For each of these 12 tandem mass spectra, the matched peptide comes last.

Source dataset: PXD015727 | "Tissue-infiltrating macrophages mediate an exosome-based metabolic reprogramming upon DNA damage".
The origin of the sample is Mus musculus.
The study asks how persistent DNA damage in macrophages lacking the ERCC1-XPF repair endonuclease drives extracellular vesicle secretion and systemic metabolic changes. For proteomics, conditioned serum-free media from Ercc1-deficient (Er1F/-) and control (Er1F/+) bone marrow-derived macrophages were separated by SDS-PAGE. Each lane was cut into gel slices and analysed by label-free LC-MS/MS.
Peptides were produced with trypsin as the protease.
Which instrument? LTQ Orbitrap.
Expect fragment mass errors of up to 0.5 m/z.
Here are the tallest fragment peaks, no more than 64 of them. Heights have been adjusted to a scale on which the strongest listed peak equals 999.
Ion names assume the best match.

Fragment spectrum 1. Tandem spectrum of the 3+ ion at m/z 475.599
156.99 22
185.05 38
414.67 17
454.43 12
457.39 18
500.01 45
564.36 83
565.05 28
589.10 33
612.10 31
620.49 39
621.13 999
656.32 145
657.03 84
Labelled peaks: a2 156.99, b2 185.05, y9++ 500.01, y10++ 564.36, y11++ 621.13, y12++ 656.32
Shortlist:
1) LALETALM(+15.99)YGAKK [90%]

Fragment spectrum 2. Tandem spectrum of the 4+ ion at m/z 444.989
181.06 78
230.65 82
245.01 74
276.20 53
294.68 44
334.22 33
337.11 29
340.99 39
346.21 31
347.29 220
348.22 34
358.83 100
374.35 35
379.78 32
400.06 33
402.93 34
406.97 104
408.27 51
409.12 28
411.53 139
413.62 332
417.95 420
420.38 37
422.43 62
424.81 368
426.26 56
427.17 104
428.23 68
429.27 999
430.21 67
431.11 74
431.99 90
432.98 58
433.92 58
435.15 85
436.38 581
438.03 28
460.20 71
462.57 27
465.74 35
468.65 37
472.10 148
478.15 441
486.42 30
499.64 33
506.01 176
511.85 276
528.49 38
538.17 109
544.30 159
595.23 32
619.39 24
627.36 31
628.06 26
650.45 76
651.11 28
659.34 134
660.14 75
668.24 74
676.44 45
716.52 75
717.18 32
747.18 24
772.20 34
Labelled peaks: y4++ 230.65, b2 245.01, y2 276.20, b3 346.21, y3 347.29, y11+++ 413.62, y13+++ 478.15, y14+++ 511.85, b10++ or y15-H2O+++ 538.17, y15+++ 544.30, b6 627.36
Shortlist:
1) M(+15.99)PTPPSYKVGDKIATR [99%]

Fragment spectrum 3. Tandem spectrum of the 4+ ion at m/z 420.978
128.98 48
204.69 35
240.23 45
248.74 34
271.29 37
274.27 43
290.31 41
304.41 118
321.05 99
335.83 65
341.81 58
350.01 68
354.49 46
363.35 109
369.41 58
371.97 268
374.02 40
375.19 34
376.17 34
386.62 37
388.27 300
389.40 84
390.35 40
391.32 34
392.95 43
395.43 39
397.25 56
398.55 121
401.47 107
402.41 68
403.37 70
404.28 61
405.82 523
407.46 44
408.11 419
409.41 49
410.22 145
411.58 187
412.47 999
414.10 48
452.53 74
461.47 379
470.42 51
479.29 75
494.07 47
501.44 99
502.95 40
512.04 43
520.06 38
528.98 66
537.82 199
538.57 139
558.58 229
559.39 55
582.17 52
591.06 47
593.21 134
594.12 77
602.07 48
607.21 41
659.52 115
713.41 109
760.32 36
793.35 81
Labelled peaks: b2 271.29, y2 274.27, b5++ 304.41, y7-H2O++ 371.97, y3 388.27, y3 isotope 389.40, b7++ 397.25, b3 408.11, b8++ 461.47, b4 479.29, y4 501.44, y10++ 537.82, y5 558.58, y5 isotope 559.39, y11++ 602.07, b5 607.21, y6 659.52, b7 793.35
Shortlist:
1) NRHAQGEKTTGINVR [99%]

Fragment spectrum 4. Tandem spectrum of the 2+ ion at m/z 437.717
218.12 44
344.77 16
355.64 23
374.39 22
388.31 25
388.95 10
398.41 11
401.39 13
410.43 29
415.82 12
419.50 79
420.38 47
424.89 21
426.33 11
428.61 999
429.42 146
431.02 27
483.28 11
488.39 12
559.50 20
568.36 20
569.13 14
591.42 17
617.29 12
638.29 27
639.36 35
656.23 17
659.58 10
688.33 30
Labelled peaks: y2 218.12, y4 374.39, precursor-H2O++ 428.61, b7-H2O 639.36, y7 688.33
Shortlist:
1) EGEANGVAK [99%]

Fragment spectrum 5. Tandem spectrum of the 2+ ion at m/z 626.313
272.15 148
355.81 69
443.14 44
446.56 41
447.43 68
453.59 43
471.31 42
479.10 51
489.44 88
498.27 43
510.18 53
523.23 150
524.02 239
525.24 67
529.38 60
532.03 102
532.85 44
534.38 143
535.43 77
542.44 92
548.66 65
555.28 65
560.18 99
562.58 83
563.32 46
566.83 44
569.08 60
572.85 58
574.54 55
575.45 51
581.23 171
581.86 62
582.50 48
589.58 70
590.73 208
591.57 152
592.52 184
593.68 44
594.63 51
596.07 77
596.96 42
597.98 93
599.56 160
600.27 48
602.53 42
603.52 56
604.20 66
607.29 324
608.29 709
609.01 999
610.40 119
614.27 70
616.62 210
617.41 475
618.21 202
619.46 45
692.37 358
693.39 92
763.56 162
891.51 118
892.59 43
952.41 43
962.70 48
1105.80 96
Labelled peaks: b3-H2O 272.15, y4 447.43, b5-H2O 471.31, b5 489.44, y5 534.38, b6-H2O 542.44, b6 560.18, b7-NH3 600.27, y7 692.37, y7 isotope 693.39, y8 763.56, y9 891.51, y9 isotope 892.59, y10 962.70, b12 1105.80
Shortlist:
1) TSTAQAGTSTAQK [99%]

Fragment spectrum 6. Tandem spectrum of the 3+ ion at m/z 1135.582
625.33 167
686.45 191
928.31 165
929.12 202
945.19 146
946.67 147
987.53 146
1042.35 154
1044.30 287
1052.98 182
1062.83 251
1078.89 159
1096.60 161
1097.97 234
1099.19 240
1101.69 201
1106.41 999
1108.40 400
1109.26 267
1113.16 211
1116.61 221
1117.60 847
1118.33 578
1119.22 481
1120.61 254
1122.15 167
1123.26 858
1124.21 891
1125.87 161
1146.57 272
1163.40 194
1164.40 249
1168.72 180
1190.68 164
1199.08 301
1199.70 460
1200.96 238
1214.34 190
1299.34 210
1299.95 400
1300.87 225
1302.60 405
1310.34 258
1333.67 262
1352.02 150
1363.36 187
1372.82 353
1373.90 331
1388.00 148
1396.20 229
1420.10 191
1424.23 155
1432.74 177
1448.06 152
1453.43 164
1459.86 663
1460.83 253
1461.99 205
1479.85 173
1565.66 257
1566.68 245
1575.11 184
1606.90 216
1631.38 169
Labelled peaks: y6 686.45, y16++ 928.31, y8 946.67, y19++ 1106.41, b20++ 1108.40, y21++ 1199.08, y23++ 1299.34, y11 1302.60, y24++ 1372.82, b26++ or y26++ 1459.86
Shortlist:
1) EEDLSSFSIADLKDLSSHQLNEFLAQVLQK [90%]

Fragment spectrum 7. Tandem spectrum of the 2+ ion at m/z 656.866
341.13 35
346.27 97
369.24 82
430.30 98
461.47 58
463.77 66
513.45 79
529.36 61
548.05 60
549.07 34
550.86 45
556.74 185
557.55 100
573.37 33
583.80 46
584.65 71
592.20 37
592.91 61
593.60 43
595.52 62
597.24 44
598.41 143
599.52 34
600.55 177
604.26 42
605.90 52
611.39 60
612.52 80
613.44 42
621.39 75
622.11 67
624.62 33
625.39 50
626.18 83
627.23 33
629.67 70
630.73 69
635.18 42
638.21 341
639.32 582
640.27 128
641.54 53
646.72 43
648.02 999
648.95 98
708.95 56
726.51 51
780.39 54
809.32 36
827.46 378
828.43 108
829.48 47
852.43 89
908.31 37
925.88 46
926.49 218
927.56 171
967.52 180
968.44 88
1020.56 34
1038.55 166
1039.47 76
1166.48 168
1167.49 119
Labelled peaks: y3 346.27, b4-H2O 369.24, y8++ 463.77, y9++ 513.45, y10++ 556.74, y5 598.41, y5 isotope 599.52, y11++ 600.55, precursor-H2O++ 648.02, y6 726.51, y7 827.46, y7 isotope 828.43, b8 852.43, y8 926.49, b9 967.52, b9 isotope 968.44, b10-H2O 1020.56, b10 1038.55, b10 isotope 1039.47
Shortlist:
1) LSSVVTQHDAKK [99%]

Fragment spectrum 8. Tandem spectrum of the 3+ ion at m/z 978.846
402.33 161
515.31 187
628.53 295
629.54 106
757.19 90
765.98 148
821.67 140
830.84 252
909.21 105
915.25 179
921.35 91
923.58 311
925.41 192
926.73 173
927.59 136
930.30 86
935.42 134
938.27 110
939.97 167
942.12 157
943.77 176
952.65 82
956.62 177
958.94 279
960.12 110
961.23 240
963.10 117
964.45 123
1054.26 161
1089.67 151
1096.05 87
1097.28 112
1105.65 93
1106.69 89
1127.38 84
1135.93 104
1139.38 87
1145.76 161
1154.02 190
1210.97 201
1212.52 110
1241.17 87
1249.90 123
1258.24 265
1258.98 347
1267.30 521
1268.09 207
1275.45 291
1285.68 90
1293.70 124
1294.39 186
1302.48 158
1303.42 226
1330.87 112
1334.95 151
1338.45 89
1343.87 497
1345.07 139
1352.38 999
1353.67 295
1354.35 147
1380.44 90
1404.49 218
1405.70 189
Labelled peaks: y4 402.33, y5 515.31, b14++ 765.98, b17++ 923.58, y9-NH3 925.41, b19++ 1054.26, y10 1089.67, b21++ 1154.02, b22++ 1210.97, b23++ 1267.30, y12 1275.45, b24-H2O++ 1293.70, b24++ 1302.48, b25++ 1352.38, y13 1404.49
Shortlist:
1) LRVTAQSTNSEETIEGEFNTVLLAVGR [90%]

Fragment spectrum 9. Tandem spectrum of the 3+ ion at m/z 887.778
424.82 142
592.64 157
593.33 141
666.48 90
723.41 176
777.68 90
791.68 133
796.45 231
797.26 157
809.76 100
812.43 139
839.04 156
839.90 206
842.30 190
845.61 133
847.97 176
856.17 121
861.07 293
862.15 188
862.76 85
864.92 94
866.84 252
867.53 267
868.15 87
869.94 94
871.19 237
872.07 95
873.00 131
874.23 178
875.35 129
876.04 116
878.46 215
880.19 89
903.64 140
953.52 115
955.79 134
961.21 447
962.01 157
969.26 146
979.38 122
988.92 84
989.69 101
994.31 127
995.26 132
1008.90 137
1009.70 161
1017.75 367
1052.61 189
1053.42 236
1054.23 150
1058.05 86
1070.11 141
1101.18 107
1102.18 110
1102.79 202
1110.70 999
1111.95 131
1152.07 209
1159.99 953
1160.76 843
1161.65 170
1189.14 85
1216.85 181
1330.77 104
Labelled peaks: y13++ 796.45, y15++ 903.64, y16++ 961.21, y17++ 1017.75, y19++ 1110.70, y20++ 1159.99, y21++ 1216.85, b13 1330.77
Shortlist:
1) GATIVDALDTLFIM(+15.99)GM(+15.99)KTEFQEAK [90%]

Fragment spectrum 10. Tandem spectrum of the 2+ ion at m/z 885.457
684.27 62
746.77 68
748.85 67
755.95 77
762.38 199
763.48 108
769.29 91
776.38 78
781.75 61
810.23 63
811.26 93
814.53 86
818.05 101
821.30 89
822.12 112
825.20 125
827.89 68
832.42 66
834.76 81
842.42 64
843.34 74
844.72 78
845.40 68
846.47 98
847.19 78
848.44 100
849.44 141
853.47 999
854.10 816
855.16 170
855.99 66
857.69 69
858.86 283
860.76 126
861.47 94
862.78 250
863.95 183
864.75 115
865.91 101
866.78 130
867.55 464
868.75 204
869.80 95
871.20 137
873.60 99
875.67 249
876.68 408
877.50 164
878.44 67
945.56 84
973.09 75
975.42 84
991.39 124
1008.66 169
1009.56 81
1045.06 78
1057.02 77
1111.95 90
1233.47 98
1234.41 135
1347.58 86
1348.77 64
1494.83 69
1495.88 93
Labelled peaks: y6 762.38, y7-H2O 857.69, a7 867.55, y7 875.67, precursor-H2O++ 876.68, b8 1008.66, b8 isotope 1009.56, y12 1494.83, b12 1495.88
Shortlist:
1) KFM(+15.99)NPFNLPNLYQK [99%]

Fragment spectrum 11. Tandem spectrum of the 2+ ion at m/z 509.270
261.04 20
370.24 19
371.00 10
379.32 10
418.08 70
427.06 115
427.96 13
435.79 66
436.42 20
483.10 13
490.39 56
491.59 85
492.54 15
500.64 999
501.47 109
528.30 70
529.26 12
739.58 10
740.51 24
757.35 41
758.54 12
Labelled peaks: b7-H2O++ or b7-NH3++ 427.06, b7++ 435.79, y4 490.39, precursor-H2O++ 500.64, b4 528.30, b4 isotope 529.26, b6-NH3 740.51, b6 757.35, b6 isotope 758.54
Shortlist:
1) QQRDTKLE [90%]

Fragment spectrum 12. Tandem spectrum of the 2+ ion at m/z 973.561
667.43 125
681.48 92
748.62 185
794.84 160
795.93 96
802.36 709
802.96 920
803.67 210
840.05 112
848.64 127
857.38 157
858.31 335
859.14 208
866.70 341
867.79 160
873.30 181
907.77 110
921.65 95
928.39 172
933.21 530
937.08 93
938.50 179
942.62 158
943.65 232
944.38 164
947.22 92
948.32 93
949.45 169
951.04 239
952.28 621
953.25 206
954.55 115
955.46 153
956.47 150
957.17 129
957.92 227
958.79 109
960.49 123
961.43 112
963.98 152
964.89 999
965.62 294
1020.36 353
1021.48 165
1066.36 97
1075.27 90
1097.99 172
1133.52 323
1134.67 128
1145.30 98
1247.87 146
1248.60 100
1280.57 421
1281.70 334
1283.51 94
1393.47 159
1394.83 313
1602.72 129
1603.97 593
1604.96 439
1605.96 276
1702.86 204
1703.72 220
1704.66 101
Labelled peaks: y14++ 802.96, y15++ 866.70, precursor-H2O++ 964.89, y9 1020.36, y9 isotope 1021.48, y10 1133.52, y10 isotope 1134.67, y11 1280.57, y11 isotope 1281.70, y12 1393.47, y14 1603.97, y14 isotope 1604.96, b15 1702.86, b15 isotope 1703.72
Shortlist:
1) TLQPLLFINSAKFQTPK [99%]